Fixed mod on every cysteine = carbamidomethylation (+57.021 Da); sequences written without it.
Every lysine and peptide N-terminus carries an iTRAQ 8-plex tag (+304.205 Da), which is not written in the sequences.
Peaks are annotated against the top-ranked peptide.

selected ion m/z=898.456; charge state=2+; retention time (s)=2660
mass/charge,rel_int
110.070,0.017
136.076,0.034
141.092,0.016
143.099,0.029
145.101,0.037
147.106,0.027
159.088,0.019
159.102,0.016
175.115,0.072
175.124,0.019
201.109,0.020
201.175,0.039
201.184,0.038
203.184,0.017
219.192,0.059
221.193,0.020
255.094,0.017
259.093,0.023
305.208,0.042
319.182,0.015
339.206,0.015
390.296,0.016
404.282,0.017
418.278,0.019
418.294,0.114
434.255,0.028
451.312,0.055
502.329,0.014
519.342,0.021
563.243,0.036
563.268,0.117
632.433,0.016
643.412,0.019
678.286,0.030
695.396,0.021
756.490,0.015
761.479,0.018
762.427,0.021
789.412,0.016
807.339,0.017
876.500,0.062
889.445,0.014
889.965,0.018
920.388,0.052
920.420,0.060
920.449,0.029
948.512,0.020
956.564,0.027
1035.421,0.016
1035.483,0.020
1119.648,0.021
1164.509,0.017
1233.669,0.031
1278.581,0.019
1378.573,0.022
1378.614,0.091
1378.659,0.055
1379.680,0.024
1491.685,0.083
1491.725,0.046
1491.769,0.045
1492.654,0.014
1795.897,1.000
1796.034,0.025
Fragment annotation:
563.268 → y4
678.286 → y5 +D
807.339 → y6 +E
920.420 → y7 +L
1035.421 → y8 +D
1164.509 → y9 +E
1378.614 → y11 +TL
418.294 → b1 +L
519.342 → b2 +T
632.433 → b3 +L
761.479 → b4 +E
876.500 → b5 +D
1233.669 → b8 +LED
390.296 → a1
889.445 → prec-H2O++
Top candidate: LTLEDLEDSWDR (confident, 99%)
Mods: only the fixed ones
Monoisotopic mass: 1794.8943 Da
Explained intensity: 21%
Bonds covered: 8 of 11
Organism: Arachis hypogaea
Residues the ladder does not order: S9-R12

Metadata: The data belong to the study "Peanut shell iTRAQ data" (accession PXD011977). The sample derives from Arachis hypogaea. Sample details: run type: fraction series; material: shell; extract: high-pH reversed-phase peptide fraction; itraq channels: mixed treatment conditions. Protease: trypsin. The mass spectrometer was TripleTOF 5600.